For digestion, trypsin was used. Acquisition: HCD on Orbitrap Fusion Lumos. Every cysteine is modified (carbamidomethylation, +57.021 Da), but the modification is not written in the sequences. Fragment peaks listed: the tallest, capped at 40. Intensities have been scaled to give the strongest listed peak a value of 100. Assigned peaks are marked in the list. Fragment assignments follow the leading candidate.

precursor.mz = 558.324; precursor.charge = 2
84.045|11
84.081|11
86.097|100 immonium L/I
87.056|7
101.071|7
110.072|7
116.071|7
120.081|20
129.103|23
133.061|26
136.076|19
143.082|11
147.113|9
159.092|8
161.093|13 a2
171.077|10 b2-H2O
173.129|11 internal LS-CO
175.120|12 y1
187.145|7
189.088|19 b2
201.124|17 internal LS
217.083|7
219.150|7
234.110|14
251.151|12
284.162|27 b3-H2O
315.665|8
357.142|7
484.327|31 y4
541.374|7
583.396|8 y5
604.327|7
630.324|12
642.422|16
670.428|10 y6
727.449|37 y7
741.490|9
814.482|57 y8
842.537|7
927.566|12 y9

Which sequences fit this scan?
STLSGSVPVLR
Probability correct: 0.99

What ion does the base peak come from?
The ion immonium L/I gives the peak at m/z 86.097; it corresponds to the immonium ion of leucine or isoleucine.